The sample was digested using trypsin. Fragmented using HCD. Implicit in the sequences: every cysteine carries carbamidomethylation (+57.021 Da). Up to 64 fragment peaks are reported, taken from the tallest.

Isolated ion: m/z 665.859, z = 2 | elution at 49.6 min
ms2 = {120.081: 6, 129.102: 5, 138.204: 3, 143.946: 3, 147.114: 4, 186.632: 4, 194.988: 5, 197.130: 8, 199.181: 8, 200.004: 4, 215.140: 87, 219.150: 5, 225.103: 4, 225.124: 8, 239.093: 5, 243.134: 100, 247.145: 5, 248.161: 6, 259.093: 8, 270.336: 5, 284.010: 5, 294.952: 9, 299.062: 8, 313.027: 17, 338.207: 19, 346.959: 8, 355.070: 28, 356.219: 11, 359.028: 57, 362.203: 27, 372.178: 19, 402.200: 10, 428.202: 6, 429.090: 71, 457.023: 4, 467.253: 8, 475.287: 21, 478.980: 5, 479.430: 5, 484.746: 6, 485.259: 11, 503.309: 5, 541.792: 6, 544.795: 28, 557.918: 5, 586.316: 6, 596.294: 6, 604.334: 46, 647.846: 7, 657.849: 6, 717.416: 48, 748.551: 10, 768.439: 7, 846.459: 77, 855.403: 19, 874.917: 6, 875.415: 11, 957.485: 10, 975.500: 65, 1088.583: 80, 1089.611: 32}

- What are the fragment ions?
  147.11: y1 +K, 248.16: y2 +T, 362.20: y3 +N, 475.29: y4 +L, 604.33: y5 +Q[+0.9840], 717.42: y6 +L, 846.46: y7 +E, 975.50: y8 +E, 1088.58: y9 +L, 544.80: y9^2, 243.13: b2 +EI, 356.22: b3 +L, 485.26: b4 +E, 129.10: y1-H2O, 586.32: y5-H2O, 957.49: y8-H2O, 225.12: b2-H2O, 338.21: b3-H2O, 467.25: b4-H2O, 596.29: b5-H2O, 215.14: a2, 259.09: internal EE, 372.18: internal LEE

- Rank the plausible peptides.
  EILEELQ[+0.9840]LNTK
Confidence: confident, 99%
Also possible: none